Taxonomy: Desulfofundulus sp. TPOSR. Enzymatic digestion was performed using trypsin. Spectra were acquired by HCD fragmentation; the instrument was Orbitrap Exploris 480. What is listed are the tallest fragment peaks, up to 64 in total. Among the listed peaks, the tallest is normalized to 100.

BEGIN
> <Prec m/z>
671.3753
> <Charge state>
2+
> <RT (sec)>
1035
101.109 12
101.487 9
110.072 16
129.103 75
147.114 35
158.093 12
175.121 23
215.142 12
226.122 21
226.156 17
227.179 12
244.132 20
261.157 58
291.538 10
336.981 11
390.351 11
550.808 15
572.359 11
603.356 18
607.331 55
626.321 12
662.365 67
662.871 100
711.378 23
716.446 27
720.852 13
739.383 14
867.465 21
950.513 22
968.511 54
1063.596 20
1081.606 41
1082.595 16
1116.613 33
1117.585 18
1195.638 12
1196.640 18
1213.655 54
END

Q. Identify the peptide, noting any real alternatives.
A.
  KPGDEVIGATINK, probability 0.99

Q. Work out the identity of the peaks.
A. 101.109 -> a1 | 129.103 -> y1-H2O | 147.114 -> y1 | 215.142 -> int(TI) | 226.156 -> b2 | 244.132 -> y2-NH3 | 261.157 -> y2 | 603.356 -> y6 | 607.331 -> y12(2+) | 626.321 -> b6 | 662.365 -> parent-H2O(2+) | 662.871 -> parent-NH3(2+) | 716.446 -> y7 | 867.465 -> b9 | 950.513 -> b10-H2O | 968.511 -> b10 | 1063.596 -> b11-H2O | 1081.606 -> b11 | 1116.613 -> y11 | 1195.638 -> b12 | 1196.640 -> y12-NH3 | 1213.655 -> y12